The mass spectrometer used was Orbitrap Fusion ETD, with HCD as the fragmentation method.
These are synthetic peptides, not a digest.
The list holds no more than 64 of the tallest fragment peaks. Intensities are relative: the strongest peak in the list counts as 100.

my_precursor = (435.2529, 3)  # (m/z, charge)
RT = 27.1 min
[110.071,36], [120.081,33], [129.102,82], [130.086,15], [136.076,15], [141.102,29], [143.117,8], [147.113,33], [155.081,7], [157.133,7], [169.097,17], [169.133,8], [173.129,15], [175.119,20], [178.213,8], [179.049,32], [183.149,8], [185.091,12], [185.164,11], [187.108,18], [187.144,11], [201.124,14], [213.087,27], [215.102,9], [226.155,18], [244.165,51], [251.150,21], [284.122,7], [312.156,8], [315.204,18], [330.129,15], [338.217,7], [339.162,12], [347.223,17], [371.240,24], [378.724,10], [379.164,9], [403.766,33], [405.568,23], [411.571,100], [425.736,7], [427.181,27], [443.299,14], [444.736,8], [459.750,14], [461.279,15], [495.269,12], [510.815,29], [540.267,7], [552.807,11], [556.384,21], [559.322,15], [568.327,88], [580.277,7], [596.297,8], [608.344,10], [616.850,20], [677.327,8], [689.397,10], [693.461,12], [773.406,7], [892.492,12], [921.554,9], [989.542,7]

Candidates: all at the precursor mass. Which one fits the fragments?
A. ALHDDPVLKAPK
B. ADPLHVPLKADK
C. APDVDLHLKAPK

C (APDVDLHLKAPK).

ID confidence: firm
Assigned peaks:
- 411.571: y11+++
- 568.327: y10++
- 129.102: y1-H2O
- 244.165: y2
- 110.071: imm(H)
- 147.113: y1
- 403.766: y7++
- 141.102: a2
- 510.815: y9++
- 213.087: internal PD
- 427.181: internal PDVD
- 556.384: y5
- 251.150: internal LH
- 616.850: y11++
- 187.108: internal DV-CO
- 226.155: y2-H2O
- 315.204: y3
- 347.223: y6++
- 169.097: b2
- 330.129: internal DVD
- 130.086: y1-NH3
- 559.322: y10-H2O++
- 461.279: y8++
- 443.299: y4
- 495.269: b9++
- 185.091: internal PD-CO
- 608.344: y11-NH3++
- 921.554: y8
- 215.102: internal DV
- 677.327: internal PDVDLH
- 312.156: internal PDV
- 540.267: internal PDVDL
- 989.542: b9
- 284.122: b3